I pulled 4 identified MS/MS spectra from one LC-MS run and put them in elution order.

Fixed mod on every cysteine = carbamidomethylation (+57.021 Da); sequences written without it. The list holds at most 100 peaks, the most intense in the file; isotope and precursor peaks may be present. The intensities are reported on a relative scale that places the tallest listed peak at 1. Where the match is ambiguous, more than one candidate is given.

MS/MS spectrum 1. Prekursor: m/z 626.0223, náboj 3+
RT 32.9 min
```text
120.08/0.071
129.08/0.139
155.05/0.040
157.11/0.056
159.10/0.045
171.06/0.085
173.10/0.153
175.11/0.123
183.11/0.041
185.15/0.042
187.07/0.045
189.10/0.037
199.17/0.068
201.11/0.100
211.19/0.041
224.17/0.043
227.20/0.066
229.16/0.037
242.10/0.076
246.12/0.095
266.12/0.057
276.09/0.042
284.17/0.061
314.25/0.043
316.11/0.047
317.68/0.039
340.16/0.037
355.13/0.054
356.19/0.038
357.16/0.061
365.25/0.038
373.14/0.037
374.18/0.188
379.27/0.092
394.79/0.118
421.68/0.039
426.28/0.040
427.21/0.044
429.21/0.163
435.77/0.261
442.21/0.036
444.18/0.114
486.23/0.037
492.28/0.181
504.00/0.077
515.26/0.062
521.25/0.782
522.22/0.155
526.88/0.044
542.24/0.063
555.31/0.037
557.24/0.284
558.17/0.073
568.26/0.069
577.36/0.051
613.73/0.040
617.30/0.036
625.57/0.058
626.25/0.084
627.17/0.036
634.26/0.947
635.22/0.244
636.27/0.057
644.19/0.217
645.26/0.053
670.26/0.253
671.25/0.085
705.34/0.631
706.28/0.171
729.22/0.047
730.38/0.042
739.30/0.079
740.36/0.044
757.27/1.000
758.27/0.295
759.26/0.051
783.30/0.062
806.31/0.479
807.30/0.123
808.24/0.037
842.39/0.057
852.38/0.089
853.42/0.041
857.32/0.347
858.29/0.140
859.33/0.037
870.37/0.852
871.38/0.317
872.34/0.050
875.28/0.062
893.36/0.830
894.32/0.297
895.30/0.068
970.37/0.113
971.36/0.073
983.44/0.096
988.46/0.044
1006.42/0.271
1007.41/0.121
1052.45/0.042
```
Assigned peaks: y1 = 175.11, y2 = 246.12, y3 = 374.18, y4 = 521.25, y5 = 634.26, y6 = 705.34, y7 = 806.31, y8 = 893.36, y9 = 1006.42, b2 = 201.11, b4 = 444.18, b5 = 515.26, b6 = 644.19, b7 = 757.27, b7²⁺ = 379.27, b8 = 870.37, b8²⁺ = 435.77, b9 = 983.44, b9²⁺ = 492.28, b7-H2O = 739.30, b8-H2O = 852.38, b10-H2O = 1052.45, a2 = 173.10, y4 iso1 = 522.22, y5 iso1 = 635.22, b6 iso1 = 645.26, y6 iso1 = 706.28, b7 iso1 = 758.27, y7 iso1 = 807.30, b8-H2O iso1 = 853.42, b8 iso1 = 871.38, y8 iso1 = 894.32, y9 iso1 = 1007.41
Suggested sequence: SLKDAELILSTAIFQAR
Estimated confidence: 0.99
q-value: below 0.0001

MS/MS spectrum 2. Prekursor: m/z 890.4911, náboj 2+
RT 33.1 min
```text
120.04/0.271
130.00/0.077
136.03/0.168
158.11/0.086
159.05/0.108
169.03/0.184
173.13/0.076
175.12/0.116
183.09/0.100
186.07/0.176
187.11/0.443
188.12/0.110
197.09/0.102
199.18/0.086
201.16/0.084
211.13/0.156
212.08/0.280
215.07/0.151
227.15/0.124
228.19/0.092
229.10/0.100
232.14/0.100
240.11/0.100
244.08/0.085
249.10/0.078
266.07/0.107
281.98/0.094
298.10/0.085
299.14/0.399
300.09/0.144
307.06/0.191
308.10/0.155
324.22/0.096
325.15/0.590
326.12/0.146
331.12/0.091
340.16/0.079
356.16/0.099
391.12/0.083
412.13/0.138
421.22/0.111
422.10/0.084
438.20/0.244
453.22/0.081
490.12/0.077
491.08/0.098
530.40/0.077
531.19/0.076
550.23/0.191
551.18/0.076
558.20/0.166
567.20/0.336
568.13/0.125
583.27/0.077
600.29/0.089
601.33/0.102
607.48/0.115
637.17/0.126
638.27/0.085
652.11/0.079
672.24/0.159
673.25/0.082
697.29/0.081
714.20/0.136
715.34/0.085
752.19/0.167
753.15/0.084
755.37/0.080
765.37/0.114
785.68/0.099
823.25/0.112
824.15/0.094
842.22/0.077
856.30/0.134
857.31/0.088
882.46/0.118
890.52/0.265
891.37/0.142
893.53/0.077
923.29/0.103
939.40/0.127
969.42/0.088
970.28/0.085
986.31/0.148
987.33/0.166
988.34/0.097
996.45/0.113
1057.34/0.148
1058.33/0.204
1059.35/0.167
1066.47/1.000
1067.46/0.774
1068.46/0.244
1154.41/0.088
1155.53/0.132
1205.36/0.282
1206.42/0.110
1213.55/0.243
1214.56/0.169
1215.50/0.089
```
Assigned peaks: y1 = 175.12, y6 = 558.20, y7 = 672.24, y9 = 856.30, y10 = 969.42, y11 = 1066.47, y12 = 1213.55, y12²⁺ = 607.48, b2 = 212.08, b3 = 325.15, b4 = 438.20, b5 = 567.20, b6 = 714.20, y3-H2O = 299.14, y4-H2O = 356.16, b3-H2O = 307.06, b4-NH3 = 421.22, b5-NH3 = 550.23, b6-NH3 = 697.29, imm. F = 120.04, b5-NH3 iso1 = 551.18, b5 iso1 = 568.13, y7 iso1 = 673.25, y9 iso1 = 857.31, y11 iso1 = 1067.46, y12 iso1 = 1214.56
Suggested sequence: NPLLEFPLAINPSGAAR
Estimated confidence: 0.99
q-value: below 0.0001

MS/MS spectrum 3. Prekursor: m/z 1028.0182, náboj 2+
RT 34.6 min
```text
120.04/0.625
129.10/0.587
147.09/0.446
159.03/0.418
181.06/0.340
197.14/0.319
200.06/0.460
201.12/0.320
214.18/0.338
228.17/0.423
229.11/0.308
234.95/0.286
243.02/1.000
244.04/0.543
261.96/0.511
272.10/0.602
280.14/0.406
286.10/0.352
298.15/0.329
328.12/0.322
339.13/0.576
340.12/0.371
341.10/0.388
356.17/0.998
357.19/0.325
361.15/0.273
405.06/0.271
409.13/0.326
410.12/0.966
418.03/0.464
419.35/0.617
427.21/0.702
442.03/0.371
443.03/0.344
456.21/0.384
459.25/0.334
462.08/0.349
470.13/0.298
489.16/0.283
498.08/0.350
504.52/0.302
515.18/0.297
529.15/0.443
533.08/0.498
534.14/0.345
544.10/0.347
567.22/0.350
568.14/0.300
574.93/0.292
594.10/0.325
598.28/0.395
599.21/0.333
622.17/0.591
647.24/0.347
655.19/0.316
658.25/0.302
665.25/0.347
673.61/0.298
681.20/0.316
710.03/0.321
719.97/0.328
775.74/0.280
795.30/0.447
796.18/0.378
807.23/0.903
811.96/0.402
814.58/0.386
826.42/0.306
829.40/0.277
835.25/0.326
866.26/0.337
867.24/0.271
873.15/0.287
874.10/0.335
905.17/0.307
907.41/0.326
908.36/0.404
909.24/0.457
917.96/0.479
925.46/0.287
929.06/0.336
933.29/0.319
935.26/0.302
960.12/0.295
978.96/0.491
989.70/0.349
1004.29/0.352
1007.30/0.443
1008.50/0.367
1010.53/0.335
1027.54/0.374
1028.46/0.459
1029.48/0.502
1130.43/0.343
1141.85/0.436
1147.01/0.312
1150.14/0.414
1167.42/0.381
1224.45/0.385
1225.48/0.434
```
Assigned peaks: y1 = 147.09, y2 = 261.96, y3 = 361.15, y4 = 418.03, y6 = 622.17, y8 = 807.23, y12 = 1224.45, b2 = 243.02, b3 = 356.17, b4 = 427.21, b5 = 498.08, b4-H2O = 409.13, b6-H2O = 567.22, a3 = 328.12, a5 = 470.13, imm. F = 120.04, b3 iso1 = 357.19
Suggested sequence: QNLAASFVNGFVNAGFGVDK
Estimated confidence: 0.98
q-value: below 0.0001

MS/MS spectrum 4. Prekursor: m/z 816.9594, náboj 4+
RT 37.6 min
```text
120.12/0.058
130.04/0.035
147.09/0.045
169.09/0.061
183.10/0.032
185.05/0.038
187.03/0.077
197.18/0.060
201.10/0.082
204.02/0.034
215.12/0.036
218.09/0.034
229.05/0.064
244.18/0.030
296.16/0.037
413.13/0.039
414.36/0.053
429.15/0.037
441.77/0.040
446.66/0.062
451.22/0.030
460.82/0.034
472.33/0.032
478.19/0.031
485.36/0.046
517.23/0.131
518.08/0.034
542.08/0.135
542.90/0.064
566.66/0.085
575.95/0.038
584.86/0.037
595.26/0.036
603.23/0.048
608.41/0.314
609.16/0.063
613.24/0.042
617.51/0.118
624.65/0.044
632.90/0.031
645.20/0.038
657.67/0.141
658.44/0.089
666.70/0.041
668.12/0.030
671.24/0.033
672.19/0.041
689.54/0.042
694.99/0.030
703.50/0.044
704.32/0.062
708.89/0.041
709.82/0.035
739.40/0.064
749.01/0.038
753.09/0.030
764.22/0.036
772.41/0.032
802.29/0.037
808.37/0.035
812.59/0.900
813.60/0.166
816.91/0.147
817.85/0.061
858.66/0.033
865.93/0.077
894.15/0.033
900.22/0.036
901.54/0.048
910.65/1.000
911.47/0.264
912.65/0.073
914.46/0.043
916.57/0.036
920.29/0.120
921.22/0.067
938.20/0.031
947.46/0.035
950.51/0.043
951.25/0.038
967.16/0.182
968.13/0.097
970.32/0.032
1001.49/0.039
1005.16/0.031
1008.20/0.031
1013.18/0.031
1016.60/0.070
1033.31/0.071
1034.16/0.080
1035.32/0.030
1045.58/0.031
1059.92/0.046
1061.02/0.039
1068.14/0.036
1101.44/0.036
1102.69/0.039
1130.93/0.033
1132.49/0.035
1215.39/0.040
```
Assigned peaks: y1 = 147.09, y2 = 218.09, y16³⁺ = 542.08, y18²⁺ = 910.65, y19²⁺ = 967.16, b5 = 603.23, b7 = 920.29, b8²⁺ = 517.23, b9 = 1132.49, b9²⁺ = 566.66, b10²⁺ = 617.51, y2-NH3 = 201.10, b10-H2O²⁺ = 608.41, imm. F = 120.12, b7 iso1 = 921.22
Suggested sequence: YARPDWMIVTVLPVPPLAVRPAVVMFGAAK
Estimated confidence: 0.99
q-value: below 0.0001

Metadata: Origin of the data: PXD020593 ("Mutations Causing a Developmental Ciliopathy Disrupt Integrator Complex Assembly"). Organisms in this study: Drosophila melanogaster and Homo sapiens. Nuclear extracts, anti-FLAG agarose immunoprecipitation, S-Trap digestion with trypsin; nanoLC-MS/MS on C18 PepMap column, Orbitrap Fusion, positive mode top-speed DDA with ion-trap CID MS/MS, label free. Sample details: strain: S2. The proteins underwent trypsin digestion. Recorded on Orbitrap Fusion. The fragment scans are low resolution (about ±0.5 m/z).